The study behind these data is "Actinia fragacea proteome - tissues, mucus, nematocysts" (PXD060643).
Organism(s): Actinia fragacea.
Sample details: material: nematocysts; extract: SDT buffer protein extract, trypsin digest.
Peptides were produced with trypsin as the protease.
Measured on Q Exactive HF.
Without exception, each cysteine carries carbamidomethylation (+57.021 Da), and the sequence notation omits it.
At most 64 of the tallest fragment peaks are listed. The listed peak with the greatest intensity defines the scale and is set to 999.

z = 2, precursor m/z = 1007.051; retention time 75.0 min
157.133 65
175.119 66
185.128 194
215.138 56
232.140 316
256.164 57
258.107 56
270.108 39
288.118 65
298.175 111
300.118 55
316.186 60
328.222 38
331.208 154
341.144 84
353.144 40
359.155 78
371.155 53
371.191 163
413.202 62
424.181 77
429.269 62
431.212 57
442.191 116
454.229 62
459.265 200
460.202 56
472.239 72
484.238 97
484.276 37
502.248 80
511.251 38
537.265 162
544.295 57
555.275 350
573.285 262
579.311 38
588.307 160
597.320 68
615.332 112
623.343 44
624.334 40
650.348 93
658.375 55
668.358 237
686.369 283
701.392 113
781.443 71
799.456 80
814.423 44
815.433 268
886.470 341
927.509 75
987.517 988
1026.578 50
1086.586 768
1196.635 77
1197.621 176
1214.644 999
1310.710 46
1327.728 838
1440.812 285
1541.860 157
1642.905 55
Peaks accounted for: y1+ 175.119; y2+ 232.140; y3+ 331.208; y4+ 459.265; y5+ 588.307; y6+ 701.392; y7+ 815.433; y8+ 886.470; y9+ 987.517; y10+ 1086.586; y11+ 1214.644; y12+ 1327.728; y13+ 1440.812; y14+ 1541.860; y15+ 1642.905; b2+ 185.128; b3+ 256.164; b4+ 371.191; b5+ 472.239; b6+ 573.285; b7+ 686.369; b8+ 799.456; b9+ 927.509; b10+ 1026.578; y11-H2O+ 1196.635; y11-NH3+ 1197.621; y12-NH3+ 1310.710; b5-H2O+ 454.229; b6-H2O+ 555.275; b7-H2O+ 668.358; b8-H2O+ 781.443; a2+ 157.133; a7+ 658.375; internal-TL 215.138; internal-EQ 258.107; internal-ADT-H2O 270.108; internal-ADT 288.118; internal-TTL-H2O 298.175; internal-TTL 316.186; internal-TLL 328.222; internal-AADT 359.155; internal-TTLL 429.269; internal-DTTL 431.212
Matches:
1. IAADTTLLQVTANLEQVGR 99%
Calculated monoisotopic mass: 2012.0902 Da
Explained intensity: 86%
Bond coverage: 17 of 18
Protein match: Guanine nucleotide-binding protein subunit beta-1 (LOC116297525, A0A6P8I946)
Position in protein: 24-42
Observed mass: 2012.087 Da